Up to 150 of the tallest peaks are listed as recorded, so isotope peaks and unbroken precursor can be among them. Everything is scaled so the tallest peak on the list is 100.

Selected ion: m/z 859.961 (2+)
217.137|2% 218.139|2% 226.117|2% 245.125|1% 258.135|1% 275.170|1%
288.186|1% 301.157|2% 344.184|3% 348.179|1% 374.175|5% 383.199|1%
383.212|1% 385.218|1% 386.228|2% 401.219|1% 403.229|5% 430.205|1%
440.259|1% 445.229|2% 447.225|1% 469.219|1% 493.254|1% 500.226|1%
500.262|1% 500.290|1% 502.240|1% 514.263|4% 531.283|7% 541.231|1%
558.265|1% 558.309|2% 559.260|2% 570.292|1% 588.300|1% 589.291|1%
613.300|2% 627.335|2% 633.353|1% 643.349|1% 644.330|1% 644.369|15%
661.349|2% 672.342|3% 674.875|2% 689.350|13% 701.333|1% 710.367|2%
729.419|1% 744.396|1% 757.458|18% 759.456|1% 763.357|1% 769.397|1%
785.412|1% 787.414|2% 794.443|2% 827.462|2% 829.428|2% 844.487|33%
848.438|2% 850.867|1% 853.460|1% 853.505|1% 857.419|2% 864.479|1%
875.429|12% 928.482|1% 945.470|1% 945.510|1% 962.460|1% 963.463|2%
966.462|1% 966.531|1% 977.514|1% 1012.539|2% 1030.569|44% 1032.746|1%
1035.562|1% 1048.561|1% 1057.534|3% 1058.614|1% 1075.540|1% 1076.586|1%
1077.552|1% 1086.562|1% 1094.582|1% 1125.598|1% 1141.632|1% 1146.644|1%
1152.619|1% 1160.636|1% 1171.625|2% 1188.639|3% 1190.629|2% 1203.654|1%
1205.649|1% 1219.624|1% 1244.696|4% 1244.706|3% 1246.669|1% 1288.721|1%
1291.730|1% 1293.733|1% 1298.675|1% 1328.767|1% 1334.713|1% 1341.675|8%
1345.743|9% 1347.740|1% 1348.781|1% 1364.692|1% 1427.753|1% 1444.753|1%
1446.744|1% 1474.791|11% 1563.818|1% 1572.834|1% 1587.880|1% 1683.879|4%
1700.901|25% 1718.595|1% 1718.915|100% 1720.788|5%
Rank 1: MLETK[hydroxyisobutyryl]WSLLQQQK
Est. probability: 0.90
Modified residues: hydroxyisobutyrylation on K5; Formula: C77H127N19O23S; Theoretical neutral mass: 1717.9073 Da; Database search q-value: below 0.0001; Source protein: Keratin, type II cytoskeletal 8 (Krt8, P11679)
Peak annotations: 275.17: y(2) +QK | 403.23: y(3) +Q | 531.28: y(4) +Q | 644.37: y(5) +L | 757.46: y(6) +L | 844.49: y(7) +S | 1030.57: y(8) +W | 1244.70: y(9) +K[hydroxyisobutyryl] | 1345.74: y(10) +T | 1474.79: y(11) +E | 1587.88: y(12) +L | 794.44: y(12)++ | 374.18: b(3) +MLE | 689.35: b(5) +TK[hydroxyisobutyryl] | 875.43: b(6) +W | 962.46: b(7) +S | 1075.54: b(8) +L | 1188.64: b(9) +L | 1444.75: b(11) +QQ | 1572.83: b(12) +Q | 385.22: y(3)-H2O | 514.26: y(4)-NH3 | 627.34: y(5)-NH3 | 827.46: y(7)-NH3 | 1012.54: y(8)-H2O | 857.42: b(6)-H2O | 1057.53: b(8)-H2O | 1171.63: b(9)-NH3 | 1298.68: b(10)-H2O | 217.14: a(2) | 1160.64: a(9) | 1718.92: p | 401.22: int K[hydroxyisobutyryl]W | 445.23: int ETK[hydroxyisobutyryl] | 558.31: int LETK[hydroxyisobutyryl]

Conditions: The sample is from Mus musculus. Conditions of this sample: material: kidney. Digestion protease: trypsin. MS/MS acquired on timsTOF Pro. Peaks come from MaxQuant's processed lists, in which most multiply charged fragments are given as 1+.